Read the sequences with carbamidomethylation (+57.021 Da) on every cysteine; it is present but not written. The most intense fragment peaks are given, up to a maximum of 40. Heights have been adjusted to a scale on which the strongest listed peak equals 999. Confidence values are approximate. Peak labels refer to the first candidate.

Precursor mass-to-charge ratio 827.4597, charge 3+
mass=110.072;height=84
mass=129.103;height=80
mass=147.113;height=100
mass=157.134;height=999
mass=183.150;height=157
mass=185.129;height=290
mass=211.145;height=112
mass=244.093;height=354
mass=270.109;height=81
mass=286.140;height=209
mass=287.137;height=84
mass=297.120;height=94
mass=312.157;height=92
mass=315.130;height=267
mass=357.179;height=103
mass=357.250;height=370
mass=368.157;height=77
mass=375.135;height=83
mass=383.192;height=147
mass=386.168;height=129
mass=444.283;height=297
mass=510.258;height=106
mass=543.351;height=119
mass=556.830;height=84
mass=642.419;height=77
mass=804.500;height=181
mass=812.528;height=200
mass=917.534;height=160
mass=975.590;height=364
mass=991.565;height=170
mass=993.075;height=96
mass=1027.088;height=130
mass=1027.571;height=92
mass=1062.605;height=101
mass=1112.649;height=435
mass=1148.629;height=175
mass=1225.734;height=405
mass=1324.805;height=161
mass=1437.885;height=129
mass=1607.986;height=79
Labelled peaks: 147.113: y1, 357.250: y3, 444.283: y4, 543.351: y5, 642.419: y6, 812.528: y8, 975.590: y9, 1112.649: y10, 556.830: y10^2, 1225.734: y11, 1324.805: y12, 1437.885: y13, 1607.986: y15, 804.500: y15^2, 991.565: y18^2, 1027.088: y19^2, 1062.605: y20^2, 1148.629: y22^2, 185.129: b2, 357.179: b4, 129.103: y1-H2O, 917.534: y17-NH3^2, 157.134: a2, 183.150: internal-PL-CO, 211.145: internal-PL, 244.093: internal-QD, 286.140: internal-IGD, 315.130: internal-GDAA, 375.135: internal-MQD, 110.072: Imm-H
Rank 1: AIGDAAMQDGLLVLHYGLVVSPLK (0.99)
Modified residues: none | Calculated mass: 2479.3509 Da | Protein: Polycomb group RING finger protein 6 (PCGF6, Q9BYE7) | Protein positions: 325-348 | Taxon: Homo sapiens | Measured neutral mass: 2479.357 Da | Order taken from the database: A1-I2, G3-D4, M7-D9, G10-L11, G17-L18, P22-L23

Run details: The sample was prepared from Homo sapiens. The peptides result from digestion with trypsin. The fragmentation method was HCD.